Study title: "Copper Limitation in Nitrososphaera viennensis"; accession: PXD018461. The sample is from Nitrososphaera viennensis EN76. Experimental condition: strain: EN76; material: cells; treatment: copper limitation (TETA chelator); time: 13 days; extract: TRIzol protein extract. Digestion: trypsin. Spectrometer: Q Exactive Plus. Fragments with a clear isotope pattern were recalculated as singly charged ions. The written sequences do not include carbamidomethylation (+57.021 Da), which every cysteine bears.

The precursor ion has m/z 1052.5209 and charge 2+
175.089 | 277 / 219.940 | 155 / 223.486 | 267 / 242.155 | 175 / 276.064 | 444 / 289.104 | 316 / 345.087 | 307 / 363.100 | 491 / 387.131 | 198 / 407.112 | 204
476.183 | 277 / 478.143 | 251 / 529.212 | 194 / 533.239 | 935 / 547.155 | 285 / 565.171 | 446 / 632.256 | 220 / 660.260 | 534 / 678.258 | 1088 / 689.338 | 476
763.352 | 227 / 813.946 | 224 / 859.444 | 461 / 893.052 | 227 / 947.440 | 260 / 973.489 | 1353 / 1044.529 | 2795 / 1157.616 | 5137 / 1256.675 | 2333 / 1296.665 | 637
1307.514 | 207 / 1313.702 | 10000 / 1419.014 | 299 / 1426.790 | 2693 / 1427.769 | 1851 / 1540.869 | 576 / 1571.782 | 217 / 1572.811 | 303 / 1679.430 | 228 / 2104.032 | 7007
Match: AMCDSLLGVLANGIRPCEK (high, 99%)
Chemical formula: C87H150N26O28S3
Calculated mass: 2103.0275 Da
Mass error: -0.1 ppm
Share of listed intensity explained: 88%
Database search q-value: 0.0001
From protein: D-aminoacyl-tRNA deacylase (dtdA, A0A060HF56)
Residues: 170-188
Protein's organism: Nitrososphaera viennensis
Observed mass: 2103.027 Da
Residues the ladder does not order: A1-D4, G13-I14, P16-K19
Fragment ions: 533.24: y4; 689.34: y5; 859.44: y7; 973.49: y8; 1044.53: y9; 1157.62: y10; 1256.68: y11; 1313.70: y12; 1426.79: y13; 813.95: y15²⁺; 478.14: b4; 565.17: b5; 678.26: b6; 947.44: b9; 1571.78: b15; 1296.67: y12-NH3; 547.16: b5-H2O; 660.26: b6-H2O; 175.09: a2; 2104.03: precursor; 276.06: int CD; 345.09: int CDS-H2O; 363.10: int CDS; 387.13: int PCE; 476.18: int CDSL